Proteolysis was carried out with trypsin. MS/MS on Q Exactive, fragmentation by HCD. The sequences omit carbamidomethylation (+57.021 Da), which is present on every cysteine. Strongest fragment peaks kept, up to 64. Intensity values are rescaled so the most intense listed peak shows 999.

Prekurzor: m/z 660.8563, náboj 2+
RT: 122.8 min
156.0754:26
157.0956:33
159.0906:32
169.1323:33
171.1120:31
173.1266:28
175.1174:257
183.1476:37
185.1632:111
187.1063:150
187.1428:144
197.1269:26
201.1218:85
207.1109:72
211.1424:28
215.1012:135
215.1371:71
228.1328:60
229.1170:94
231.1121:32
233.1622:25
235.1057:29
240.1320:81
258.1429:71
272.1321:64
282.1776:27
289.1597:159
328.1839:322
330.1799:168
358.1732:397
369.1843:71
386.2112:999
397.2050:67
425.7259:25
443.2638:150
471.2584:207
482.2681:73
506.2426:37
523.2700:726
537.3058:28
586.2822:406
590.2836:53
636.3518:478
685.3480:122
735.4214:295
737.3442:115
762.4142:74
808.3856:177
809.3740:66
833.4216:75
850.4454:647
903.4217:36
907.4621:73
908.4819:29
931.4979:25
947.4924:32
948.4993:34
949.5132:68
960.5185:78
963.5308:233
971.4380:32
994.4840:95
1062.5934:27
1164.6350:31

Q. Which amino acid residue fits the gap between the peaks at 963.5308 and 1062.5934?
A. For a gap of 99.0626, the match is valine (V), with residue mass 99.0684.

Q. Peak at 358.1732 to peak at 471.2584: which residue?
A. Subtraction gives 113.0852, which matches the residue mass of leucine or isoleucine (L/I) (113.0841).

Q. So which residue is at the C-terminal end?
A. R = arginine.

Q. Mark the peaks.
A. 386.21: y3, 523.27: y4, 850.45: y7, 636.35: y5, 586.28: b5, 358.17: b3, 328.18: int(VID), 735.42: y6, 175.12: y1, 963.53: y8, 471.26: b4, 330.18: a3, 289.16: y2, 443.26: a4, 187.11: int(DV-28), 215.10: int(DV), 685.35: b6, 229.12: int(ID), 201.12: int(ID-28), 833.42: y7-17, 482.27: y8^2, 369.18: y3-17, 272.13: y2-17, 506.24: y4-17, 231.11: a2, 1062.59: y9, 425.73: y7^2

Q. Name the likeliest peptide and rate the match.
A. [Gln->pyro-Glu]-QFVIDVLHPNR
Estimated confidence: 99%

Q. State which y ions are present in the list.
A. y1, y2, y3, y4, y5, y6, y7, y8 and y9.

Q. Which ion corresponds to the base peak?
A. That peak, m/z 386.2112, is y3: the last 3 residues (PNR), charge 1+.

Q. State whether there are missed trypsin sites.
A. No.

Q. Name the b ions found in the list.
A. b3, b4, b5 and b6.